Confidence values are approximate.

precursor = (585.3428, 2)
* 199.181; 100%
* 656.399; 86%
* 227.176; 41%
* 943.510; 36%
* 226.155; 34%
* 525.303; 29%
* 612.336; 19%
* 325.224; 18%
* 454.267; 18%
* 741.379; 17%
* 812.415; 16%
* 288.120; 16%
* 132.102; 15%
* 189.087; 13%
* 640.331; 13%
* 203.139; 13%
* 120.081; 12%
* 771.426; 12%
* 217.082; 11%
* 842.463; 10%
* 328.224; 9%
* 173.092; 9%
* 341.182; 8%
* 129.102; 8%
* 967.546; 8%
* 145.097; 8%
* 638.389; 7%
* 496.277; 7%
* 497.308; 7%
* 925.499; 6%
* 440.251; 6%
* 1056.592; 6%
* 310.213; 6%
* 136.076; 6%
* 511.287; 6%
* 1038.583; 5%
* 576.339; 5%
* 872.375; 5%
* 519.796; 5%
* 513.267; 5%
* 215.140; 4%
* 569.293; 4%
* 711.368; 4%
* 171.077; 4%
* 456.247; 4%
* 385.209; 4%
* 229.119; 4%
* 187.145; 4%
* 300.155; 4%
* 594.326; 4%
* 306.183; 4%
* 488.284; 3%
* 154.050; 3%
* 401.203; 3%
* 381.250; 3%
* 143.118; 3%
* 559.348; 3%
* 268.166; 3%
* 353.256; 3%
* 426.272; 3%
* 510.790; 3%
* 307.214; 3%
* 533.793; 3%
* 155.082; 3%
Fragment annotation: y1 = 132.10, y2 = 203.14, y5 = 559.35, y6 = 656.40, y7 = 771.43, y8 = 842.46, y9 = 943.51, y10 = 1056.59, b2 = 227.18, b3 = 328.22, b9 = 967.55, b10 = 1038.58, b10 2+ = 519.80, y6-H2O = 638.39, y9-H2O = 925.50, b3-H2O = 310.21, b4-H2O = 381.25, b5-H2O = 496.28, b10-H2O 2+ = 510.79, b10-NH3 2+ = 511.29, a2 = 199.18, p-H2O 2+ = 576.34, internal TA-CO = 145.10, internal TA-H2O = 155.08, internal TA = 173.09, internal LT-CO = 187.15, internal LT = 215.14, internal PK = 226.16, internal VE = 229.12, internal TAD = 288.12, internal VEA = 300.16, internal PKV = 325.22, internal DPK = 341.18, internal LTAD = 401.20, internal DPKV = 440.25, internal PKVE = 454.27, internal PKVEA = 525.30
Assignment: LLTADPKVEAI
Probability correct: 99%
Modifications: none; Chemical formula: C53H92N12O17; Monoisotopic mass: 1168.6703 Da; Precursor mass error: +0.6 ppm; Intensity explained: 75%; Bonds covered: 8 of 10; Protein's organism: Homo sapiens; Residues the ladder does not order: K7-E9

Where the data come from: Species sampled: Homo sapiens. Fragmentation mode: HCD.